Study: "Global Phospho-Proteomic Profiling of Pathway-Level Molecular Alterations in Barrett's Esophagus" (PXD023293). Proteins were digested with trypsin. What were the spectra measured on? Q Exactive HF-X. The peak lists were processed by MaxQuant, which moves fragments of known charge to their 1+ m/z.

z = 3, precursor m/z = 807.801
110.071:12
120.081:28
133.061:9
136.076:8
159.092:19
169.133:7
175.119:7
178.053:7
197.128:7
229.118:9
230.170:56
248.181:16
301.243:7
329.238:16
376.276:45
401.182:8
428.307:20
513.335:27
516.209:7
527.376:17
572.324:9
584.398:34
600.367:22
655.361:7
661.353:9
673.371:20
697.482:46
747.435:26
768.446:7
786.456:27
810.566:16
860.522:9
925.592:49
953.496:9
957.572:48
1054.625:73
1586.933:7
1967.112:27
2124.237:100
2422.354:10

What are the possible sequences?
(tmt)-VVVGILDVNDNPPIFSHK(tmt)
Posterior probability: 0.99

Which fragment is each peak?
110.071: immonium H | 120.081: immonium F | 229.118: internal LD | 230.170: cleaved tag | 301.243: a1 | 329.238: b1 | 376.276: y1 | 428.307: b2 | 513.335: y2 | 527.376: b3 | 584.398: b4 | 600.367: y3 | 697.482: b5 | 747.435: y4 | 810.566: b6 | 860.522: y5 | 925.592: b7 | 957.572: y6 | 1054.625: y7

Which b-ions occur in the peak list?
b1, b2, b3, b4, b5, b6 and b7.

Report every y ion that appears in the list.
y1, y2, y3, y4, y5, y6 and y7.

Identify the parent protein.
Protocadherin Fat 2 (FAT2, Q9NYQ8), residues 1228 to 1245.

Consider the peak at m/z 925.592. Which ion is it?
Assignment for m/z 925.592: b7, i.e. the first 7 residues (VVVGILD), charge 1+.